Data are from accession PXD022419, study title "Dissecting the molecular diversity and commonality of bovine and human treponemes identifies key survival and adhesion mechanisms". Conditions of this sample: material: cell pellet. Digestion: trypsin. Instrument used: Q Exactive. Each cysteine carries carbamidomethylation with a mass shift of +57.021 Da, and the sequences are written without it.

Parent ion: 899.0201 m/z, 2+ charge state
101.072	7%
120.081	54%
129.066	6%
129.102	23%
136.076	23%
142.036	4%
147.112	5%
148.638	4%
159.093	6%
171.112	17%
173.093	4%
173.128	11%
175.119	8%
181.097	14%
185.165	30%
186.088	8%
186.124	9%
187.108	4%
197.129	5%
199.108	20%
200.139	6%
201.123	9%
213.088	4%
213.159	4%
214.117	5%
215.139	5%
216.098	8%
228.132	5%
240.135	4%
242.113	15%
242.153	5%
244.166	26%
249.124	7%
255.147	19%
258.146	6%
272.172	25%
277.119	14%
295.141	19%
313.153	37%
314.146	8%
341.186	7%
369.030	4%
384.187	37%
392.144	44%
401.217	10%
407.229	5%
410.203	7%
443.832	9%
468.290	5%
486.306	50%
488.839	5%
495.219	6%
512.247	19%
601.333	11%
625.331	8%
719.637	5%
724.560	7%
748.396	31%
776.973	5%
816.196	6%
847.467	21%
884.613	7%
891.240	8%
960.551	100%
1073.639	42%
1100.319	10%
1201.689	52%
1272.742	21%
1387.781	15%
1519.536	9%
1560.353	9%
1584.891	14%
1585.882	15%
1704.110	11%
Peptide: IVPTNAQILVFDLTPR
Confidence: almost certain, 99%
Modified residues: none | Monoisotopic mass: 1796.0196 Da | Bonds covered: 11 of 15 | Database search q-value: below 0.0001
What each peak is: 960.551 y_8 | 120.081 immonium F | 1201.689 y_10 | 486.306 y_4 | 1073.639 y_9 | 384.187 internal-PTNA | 313.153 internal-PTN | 748.396 y_6 | 185.165 a_2 | 272.172 y_2 | 1272.742 y_11 | 847.467 y_7 | 199.108 internal-PT | 255.147 y_2-NH3 | 512.247 internal-PTNAQ | 295.141 internal-PTN-H2O | 171.112 internal-PT-CO | 1585.882 y_14 13C | 181.097 internal-PT-H2O | 1584.891 y_14 | 601.333 y_5 | 314.146 internal-NAQ | 175.119 y_1 | 625.331 internal-PTNAQI | 216.098 internal-TN | 186.088 internal-NA | 101.072 immonium Q | 468.290 y_4-H2O | 197.129 internal-VP | 215.139 internal-LT | 213.159 b_2